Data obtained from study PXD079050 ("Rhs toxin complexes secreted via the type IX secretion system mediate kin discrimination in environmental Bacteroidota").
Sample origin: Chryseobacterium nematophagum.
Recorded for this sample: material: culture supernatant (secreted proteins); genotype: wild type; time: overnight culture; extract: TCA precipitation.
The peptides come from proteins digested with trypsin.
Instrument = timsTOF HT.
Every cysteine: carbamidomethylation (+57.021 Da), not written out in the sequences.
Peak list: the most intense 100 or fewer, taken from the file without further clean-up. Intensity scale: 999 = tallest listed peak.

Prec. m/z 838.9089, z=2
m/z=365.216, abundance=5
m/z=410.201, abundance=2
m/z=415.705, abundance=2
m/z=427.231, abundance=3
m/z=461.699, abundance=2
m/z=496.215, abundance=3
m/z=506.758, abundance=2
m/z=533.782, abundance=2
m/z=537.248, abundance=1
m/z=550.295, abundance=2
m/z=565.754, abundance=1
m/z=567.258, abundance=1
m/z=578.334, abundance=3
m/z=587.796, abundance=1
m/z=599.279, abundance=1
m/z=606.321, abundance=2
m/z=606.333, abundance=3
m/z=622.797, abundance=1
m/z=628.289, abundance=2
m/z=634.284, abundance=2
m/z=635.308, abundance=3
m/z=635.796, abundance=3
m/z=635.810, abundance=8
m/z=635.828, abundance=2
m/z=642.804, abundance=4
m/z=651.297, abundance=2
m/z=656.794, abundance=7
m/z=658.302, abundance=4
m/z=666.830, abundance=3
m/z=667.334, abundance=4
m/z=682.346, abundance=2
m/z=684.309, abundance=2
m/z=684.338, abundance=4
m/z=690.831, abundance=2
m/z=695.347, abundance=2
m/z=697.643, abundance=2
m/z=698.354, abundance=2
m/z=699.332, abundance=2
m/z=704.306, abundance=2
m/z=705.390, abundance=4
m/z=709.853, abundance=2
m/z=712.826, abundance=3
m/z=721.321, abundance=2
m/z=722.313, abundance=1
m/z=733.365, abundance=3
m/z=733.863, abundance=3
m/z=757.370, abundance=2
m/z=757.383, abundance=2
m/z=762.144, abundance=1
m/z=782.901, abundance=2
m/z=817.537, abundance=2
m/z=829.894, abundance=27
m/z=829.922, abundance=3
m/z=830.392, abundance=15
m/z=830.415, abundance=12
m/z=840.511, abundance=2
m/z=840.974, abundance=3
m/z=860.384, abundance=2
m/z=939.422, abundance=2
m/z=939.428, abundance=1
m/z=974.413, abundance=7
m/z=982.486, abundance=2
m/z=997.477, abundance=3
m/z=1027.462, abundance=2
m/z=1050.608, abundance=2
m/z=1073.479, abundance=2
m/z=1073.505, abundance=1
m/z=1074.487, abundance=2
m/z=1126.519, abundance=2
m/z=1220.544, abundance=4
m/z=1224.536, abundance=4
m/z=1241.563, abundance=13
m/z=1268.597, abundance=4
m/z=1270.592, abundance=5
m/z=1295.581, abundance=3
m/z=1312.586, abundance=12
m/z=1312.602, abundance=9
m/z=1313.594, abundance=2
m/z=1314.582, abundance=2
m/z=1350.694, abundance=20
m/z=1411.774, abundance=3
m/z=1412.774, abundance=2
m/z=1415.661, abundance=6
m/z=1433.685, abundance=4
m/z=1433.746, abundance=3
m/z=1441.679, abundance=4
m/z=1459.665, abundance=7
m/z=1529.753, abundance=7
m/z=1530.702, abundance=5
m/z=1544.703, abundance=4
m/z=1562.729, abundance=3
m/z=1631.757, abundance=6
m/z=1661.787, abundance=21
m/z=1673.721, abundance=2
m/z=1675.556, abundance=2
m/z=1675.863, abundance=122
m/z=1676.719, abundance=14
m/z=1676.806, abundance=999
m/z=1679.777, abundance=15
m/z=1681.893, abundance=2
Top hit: YFANDRATSTNAFAK
Reliability: 0.60
Assigned peaks: 365.216 y3, 461.699 b8-NH3++, 496.215 b4, 533.782 y10++, 550.295 y5, 656.794 b12++, 721.321 b13-H2O++, 757.370 y14++, 829.894 parent-H2O++, 830.392 parent-H2O++ 13C, 939.428 b8, 1224.536 b11-NH3, 1241.563 b11, 1295.581 b12-NH3, 1312.586 b12, 1313.594 b12 13C, 1459.665 b13, 1530.702 b14, 1676.806 parent